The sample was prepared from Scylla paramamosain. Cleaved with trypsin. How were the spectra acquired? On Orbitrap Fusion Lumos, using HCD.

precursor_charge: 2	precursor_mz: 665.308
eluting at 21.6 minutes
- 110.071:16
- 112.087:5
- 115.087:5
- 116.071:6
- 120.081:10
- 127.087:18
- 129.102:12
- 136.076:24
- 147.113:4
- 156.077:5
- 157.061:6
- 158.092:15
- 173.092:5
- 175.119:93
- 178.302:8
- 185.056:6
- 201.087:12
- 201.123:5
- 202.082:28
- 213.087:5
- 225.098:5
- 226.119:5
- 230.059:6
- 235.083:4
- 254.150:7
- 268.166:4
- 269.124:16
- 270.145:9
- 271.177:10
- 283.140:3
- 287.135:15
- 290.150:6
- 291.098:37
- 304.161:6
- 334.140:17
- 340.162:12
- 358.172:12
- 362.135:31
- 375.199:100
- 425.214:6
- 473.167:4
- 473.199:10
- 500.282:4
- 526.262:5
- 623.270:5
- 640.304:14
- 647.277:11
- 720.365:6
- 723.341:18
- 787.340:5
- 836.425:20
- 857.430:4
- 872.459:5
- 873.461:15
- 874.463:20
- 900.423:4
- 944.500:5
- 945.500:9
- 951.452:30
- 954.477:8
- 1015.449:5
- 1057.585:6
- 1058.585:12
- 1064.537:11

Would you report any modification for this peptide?
Yes, the peptide has oxidation on M6.

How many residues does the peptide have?
A total of 11 residues.

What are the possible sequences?
SNLDLM[Oxidation]NTSYR, probability 99%

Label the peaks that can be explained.
175.119 = y1 +R, 425.214 = y3 +SY, 526.262 = y4 +T, 640.304 = y5 +N, 787.340 = y6 +M[Oxidation], 900.423 = y7 +L, 1015.449 = y8 +D, 202.082 = b2 +SN, 158.092 = y1-NH3, 723.341 = y6-CH4SO, 836.425 = y7-CH4SO, 951.452 = y8-CH4SO, 1064.537 = y9-CH4SO, 185.056 = b2-NH3, 112.087 = Imm-R-NH3, 136.076 = Imm-Y